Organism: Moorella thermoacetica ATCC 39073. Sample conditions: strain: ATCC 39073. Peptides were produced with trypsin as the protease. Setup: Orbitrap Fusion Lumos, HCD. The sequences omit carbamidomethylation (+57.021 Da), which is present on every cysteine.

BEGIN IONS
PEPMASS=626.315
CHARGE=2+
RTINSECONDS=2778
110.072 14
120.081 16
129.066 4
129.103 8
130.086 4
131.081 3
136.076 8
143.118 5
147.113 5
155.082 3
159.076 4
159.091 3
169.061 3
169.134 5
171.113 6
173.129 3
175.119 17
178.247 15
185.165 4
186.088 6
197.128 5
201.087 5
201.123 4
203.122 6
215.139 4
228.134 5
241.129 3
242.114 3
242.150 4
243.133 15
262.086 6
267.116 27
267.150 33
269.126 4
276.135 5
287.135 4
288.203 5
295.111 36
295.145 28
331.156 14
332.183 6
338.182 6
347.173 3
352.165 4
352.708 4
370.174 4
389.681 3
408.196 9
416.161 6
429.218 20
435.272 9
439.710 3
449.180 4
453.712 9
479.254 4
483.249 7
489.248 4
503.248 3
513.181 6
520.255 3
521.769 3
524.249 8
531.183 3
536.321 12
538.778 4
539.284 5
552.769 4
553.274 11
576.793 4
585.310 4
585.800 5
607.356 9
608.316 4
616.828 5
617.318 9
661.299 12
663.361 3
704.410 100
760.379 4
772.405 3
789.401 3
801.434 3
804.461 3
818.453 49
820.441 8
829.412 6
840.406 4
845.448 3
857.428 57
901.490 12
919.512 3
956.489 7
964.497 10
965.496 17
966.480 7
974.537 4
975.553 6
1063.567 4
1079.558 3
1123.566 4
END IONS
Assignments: 120.081 imm F, 129.066 b2, 175.119 y1, 186.088 b3, 269.126 b4-H2O, 287.135 b4, 288.203 y2, 352.708 y6++, 370.174 b5-CH4SO, 416.161 b5-H2O, 435.272 y3, 483.249 y8++, 531.183 b6-NH3, 536.321 y4, 553.274 y10-H2O++, 607.356 y5, 704.410 y6, 818.453 y7, 901.490 y8-CH4SO, 965.496 y8, 1123.566 y10
Plausible peptides:
  GAGTM[+15.9949]NPATFLR [0.99]
Formula: C53H86N16O17S
Monoisotopic mass: 1250.6078 Da
Bonds covered: 10 of 11
Neutral mass: 1250.615 Da